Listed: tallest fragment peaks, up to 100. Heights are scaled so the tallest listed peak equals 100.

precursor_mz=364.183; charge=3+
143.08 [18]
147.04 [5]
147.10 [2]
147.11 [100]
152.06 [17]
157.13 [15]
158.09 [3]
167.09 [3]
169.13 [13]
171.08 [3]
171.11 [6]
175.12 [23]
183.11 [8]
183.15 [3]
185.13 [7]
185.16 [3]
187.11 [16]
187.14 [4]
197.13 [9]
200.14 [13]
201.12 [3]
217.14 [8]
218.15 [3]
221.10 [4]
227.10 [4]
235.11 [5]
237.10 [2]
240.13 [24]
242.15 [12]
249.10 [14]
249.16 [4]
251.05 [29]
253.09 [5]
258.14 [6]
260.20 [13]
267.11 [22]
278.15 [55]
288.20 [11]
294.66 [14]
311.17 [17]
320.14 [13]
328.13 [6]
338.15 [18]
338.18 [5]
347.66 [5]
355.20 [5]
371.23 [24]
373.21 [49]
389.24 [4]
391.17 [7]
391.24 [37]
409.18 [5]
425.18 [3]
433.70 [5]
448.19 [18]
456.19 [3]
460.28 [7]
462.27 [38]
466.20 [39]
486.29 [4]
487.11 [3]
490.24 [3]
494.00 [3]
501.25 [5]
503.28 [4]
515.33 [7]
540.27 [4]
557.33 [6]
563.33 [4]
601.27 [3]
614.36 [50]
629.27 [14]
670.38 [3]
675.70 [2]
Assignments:
* 147.11 = y1
* 278.15 = y2
* 391.24 = y3
* 462.27 = y4
* 267.11 = b2
* 338.15 = b3
* 409.18 = b4
* 466.20 = b5
* 629.27 = b6
* 249.10 = b2-18
* 320.14 = b3-18
* 391.17 = b4-18
* 448.19 = b5-18
* 601.27 = a6
* 143.08 = int(AA)
* 157.13 = int(AL-28)
* 185.13 = int(AL)
* 235.11 = int(YA)
Sequence: EHAAGYALMK, probability 99%
Mods: none
Intensity explained: 46%
Bonds covered: 8 of 9
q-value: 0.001
Species: Caenorhabditis elegans
Residues whose order the peaks leave open: E1-H2

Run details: Source species: Caenorhabditis elegans. Recorded for this sample: material: whole worm lysate, RNA bait pulldown; time: gravid adult; medium: NGM plates with E. coli HB101. Digestion of the proteins employed trypsin. The experiment used Q Exactive as its mass spectrometer. Processing: isotope clusters collapsed and converted to charge 1; other peaks left as measured.